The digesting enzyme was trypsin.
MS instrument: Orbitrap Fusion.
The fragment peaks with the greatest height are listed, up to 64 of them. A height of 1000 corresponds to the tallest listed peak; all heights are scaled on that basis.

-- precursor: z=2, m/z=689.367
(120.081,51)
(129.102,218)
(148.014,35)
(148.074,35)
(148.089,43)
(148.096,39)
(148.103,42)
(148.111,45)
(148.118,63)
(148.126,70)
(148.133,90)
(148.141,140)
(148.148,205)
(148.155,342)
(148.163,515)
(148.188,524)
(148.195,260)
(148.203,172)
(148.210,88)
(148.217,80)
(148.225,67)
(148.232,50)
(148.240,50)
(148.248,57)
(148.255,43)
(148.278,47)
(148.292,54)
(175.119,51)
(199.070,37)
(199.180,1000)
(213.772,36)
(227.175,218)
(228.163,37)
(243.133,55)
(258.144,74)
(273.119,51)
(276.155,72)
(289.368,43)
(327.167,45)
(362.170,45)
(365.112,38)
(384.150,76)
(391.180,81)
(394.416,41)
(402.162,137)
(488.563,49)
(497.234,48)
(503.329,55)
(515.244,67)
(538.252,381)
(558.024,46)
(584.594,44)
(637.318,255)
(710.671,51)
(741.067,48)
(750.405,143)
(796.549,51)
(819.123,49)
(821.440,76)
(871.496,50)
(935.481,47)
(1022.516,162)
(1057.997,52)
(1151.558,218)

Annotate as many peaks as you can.
m/z 276.155: y(2)
m/z 391.180: y(3)
m/z 538.252: y(4)
m/z 637.318: y(5)
m/z 750.405: y(6)
m/z 821.440: y(7)
m/z 935.481: y(8)
m/z 1022.516: y(9)
m/z 1151.558: y(10)
m/z 227.175: b(2)
m/z 129.102: y(1)-H2O
m/z 258.144: y(2)-H2O
m/z 199.180: a(2)
m/z 273.119: internal SNA
m/z 362.170: internal VFD
m/z 402.162: internal ESNA
m/z 120.081: imm F

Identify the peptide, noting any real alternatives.
LIESNAIVFDEK (99%)